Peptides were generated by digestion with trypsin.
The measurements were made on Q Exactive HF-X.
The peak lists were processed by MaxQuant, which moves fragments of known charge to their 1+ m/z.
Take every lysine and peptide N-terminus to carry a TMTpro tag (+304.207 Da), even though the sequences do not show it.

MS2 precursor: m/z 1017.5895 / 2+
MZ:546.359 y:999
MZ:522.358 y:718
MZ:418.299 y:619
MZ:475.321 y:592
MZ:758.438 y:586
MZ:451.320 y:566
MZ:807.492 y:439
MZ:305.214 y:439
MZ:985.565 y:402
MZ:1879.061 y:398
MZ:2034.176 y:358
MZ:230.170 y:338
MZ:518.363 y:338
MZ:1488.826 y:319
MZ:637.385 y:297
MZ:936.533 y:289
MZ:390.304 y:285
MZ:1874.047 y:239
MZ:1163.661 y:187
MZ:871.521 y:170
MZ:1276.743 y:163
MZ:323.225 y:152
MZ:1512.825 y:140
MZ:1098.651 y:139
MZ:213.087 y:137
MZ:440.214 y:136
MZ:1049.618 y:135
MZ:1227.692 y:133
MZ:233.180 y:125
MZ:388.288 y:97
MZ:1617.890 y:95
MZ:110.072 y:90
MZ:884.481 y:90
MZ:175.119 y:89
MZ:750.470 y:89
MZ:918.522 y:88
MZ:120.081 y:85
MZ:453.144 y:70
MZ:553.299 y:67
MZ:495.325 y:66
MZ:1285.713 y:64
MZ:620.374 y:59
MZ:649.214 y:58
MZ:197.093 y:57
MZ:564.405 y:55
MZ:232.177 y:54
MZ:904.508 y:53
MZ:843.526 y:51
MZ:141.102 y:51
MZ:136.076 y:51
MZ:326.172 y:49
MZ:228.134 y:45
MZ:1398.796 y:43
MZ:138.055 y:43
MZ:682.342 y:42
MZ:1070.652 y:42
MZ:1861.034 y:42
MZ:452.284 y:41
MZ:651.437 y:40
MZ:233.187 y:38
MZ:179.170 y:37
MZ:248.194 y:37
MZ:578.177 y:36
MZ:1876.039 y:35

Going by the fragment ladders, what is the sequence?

The precursor is at m/z 1017.5895, its charge is 2+, and its neutral mass is 2033.164 Da.

Series: y; read from: C-terminus; start: water plus a proton (19.018):
y1 451.320: +432.302 = K(+304.21)
y2 522.358: +71.038 = A
y3 637.385: +115.027 = D
y4 750.470: +113.085 = L/I
y5 807.492: +57.022 = G
y6 936.533: +129.041 = E
y7 1049.618: +113.085 = L/I
y8 1163.661: +114.043 = N
y9 1276.743: +113.082 = L/I
y11 1488.826: +212.083 = a gap that fits D + P (order open)
Between the last y ion and the whole peptide (MH+): 545.35 = a gap that fits L/I + Q, after taking off the terminal +304.21 (order open)

b ions: N-terminus first, starting mass one proton (1.007):
b1 418.299: +417.292 = L/I with the terminal +304.21
b2 475.321: +57.022 = G
b3 546.359: +71.038 = A
b5 758.438: +212.079 = a gap that fits D + P (order open)
b6 871.521: +113.083 = L/I
b7 985.565: +114.044 = N
b8 1098.651: +113.086 = L/I
b9 1227.692: +129.041 = E
b? 1512.825: +285.133 = a gap that fits E + R, or V + W (order open)
Last b ion to MH+ minus water: 503.34 = a gap that fits A + K(+304.21) (order open)

These singly charged ions give only part of the sequence: LGA{212.079}LNLEGLDAK. Mass does not tell L from I, so L stands for either.

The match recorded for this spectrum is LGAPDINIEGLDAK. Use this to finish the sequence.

212.079: PD, 212.080 by calculation
Its calculated mass is 2033.165 Da, and the precursor gives 2033.164.

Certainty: confident, 99%
Ions assigned: {"y1": 451.320, "y2": 522.358, "y3": 637.385, "y4": 750.470, "y5": 807.492, "y6": 936.533, "y7": 1049.618, "y8": 1163.661, "y9": 1276.743, "y11": 1488.826, "b1": 418.299, "b2": 475.321, "b3": 546.359, "b5": 758.438, "b6": 871.521, "b7": 985.565, "b8": 1098.651, "b9": 1227.692, "b12": 1512.825, "y6-H2O": 918.522, "a1": 390.304, "a3": 518.363, "a6": 843.526, "a8": 1070.652, "precursor": 2034.176, "internal PD": 213.087, "internal IN": 228.134, "internal PDI": 326.172, "internal PDIN": 440.214, "internal PDINI": 553.299, "internal PDINIE": 682.342, "whole tag": 305.214}